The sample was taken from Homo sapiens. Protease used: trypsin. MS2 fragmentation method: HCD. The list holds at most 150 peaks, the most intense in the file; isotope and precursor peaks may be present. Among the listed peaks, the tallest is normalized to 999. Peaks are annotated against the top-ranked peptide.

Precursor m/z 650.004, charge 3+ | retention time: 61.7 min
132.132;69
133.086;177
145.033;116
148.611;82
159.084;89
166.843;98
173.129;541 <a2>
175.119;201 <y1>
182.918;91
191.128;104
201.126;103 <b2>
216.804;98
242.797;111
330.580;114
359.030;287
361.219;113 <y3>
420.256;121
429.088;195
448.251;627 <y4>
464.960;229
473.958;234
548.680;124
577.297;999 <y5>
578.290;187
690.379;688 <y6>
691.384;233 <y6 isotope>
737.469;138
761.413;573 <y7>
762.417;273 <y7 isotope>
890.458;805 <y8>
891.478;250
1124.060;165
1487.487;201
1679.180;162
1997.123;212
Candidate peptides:
* SLTQELQGTVEALESSVR selected as M+1	fair
* SLTQELQ[+0.9840]GTVEALESSVR	speculative
* SLTQ[+0.9840]ELQGTVEALESSVR	speculative
Precursor neutral mass: 1946.990 Da (M+1 peak)